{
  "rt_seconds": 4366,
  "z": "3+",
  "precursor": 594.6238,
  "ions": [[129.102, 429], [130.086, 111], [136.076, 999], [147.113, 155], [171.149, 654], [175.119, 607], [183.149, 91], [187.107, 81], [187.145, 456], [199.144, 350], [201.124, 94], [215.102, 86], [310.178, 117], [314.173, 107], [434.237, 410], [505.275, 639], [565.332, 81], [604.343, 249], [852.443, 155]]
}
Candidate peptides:
  VVDVEDATADYVASATR (prob. 0.90)
PTMs: none; Calculated monoisotopic mass: 1780.8479 Da; Share of listed intensity explained: 71%; Backbone bonds with an ion: 6 of 16; Neutral mass: 1780.850 Da; Order not fixed by the main ion series: V4-Y11, S14-T16
Ion assignments:
- y1, 175.119
- y4, 434.237
- y5, 505.275
- y6, 604.343
- b2, 199.144
- b3, 314.173
- a2, 171.149
- internal VD-CO, 187.107
- internal VD, 215.102
- imm. Y, 136.076

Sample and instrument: In terms of species, the sample is from Microbacterium sp. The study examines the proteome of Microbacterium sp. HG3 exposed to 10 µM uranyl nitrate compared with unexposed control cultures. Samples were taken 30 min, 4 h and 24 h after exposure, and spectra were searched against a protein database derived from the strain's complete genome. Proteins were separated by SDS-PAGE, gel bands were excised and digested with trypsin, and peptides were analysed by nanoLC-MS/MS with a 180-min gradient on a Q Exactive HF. Recorded for this sample: strain: HG3. Protease used: trypsin. The instrument in this experiment was Q Exactive HF.